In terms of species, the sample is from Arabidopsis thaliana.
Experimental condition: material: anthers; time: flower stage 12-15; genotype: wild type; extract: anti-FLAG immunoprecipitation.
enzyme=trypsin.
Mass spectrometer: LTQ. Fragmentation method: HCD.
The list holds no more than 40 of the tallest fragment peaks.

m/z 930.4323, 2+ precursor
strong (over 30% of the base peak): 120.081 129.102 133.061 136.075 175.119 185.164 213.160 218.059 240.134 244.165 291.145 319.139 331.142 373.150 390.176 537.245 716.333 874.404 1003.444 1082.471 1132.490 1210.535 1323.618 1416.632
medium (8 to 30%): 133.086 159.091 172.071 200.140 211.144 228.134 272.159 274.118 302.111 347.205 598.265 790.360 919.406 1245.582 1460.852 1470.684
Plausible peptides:
1. GC[+57.0215]LLGNIEEGTPEWER 99%
Modified residues: carbamidomethylation on C2
Backbone bonds with an ion: 9 of 15
Observed mass: 1858.850 Da
Order not fixed by the main ion series: G1-C2, G5-N6, G10-T11, P12-E15
What each peak is: 159.091 -> imm(W), 175.119 -> y1+, 218.059 -> b2+, 331.142 -> b3+, 598.265 -> b6-NH3+, 716.333 -> y5+, 874.404 -> y7+, 1003.444 -> y8+, 1132.490 -> y9+, 1245.582 -> y10+, 1416.632 -> y12+